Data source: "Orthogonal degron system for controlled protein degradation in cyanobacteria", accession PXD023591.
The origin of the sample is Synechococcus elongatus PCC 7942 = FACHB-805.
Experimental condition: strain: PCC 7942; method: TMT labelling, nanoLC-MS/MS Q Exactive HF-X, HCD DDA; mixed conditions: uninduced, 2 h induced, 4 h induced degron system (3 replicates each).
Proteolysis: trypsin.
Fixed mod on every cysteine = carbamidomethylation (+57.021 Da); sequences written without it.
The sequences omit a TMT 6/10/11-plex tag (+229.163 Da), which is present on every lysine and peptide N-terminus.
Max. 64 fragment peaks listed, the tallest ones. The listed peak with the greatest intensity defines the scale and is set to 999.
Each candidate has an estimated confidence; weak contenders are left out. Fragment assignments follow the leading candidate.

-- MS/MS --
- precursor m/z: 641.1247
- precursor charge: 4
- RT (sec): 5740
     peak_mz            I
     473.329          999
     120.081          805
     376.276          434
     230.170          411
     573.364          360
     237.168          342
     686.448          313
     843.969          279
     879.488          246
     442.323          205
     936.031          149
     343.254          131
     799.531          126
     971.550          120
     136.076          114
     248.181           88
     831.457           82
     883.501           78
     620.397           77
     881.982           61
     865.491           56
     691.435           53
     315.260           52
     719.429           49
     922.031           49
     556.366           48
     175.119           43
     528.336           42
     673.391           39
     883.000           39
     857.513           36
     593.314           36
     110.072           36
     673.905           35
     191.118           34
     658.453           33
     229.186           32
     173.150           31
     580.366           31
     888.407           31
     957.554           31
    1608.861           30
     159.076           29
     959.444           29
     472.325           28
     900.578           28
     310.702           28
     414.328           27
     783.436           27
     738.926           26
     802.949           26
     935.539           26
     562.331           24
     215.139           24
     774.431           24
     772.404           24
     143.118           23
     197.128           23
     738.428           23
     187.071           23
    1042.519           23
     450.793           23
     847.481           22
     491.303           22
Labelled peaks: {"y1+": 376.276, "y2+": 473.329, "y2++": 237.168, "y3+": 620.397, "y3++": 310.702, "y4+": 691.435, "y10++": 673.905, "y11++": 738.428, "y12++": 802.949, "y13++": 831.457, "y14++": 881.982, "b1+": 343.254, "b2+": 442.323, "b3+": 573.364, "b4+": 686.448, "b5+": 799.531, "b6+": 900.578, "b13++": 843.969, "b14++": 879.488, "b15++": 936.031, "b16++": 971.550, "a1+": 315.260, "a2+": 414.328, "a4+": 658.453, "internal-TG": 159.076, "internal-GE": 187.071, "internal-LT-H2O": 197.128, "internal-LT": 215.139, "imm(F)": 120.081, "cleaved tag": 230.170, "y11++ M+1": 738.926}
ID: LVMLLTGEESIRDAIAFPK (prob. 99%)
Error: -0.3 ppm; Stretches of unproven order: S10-D13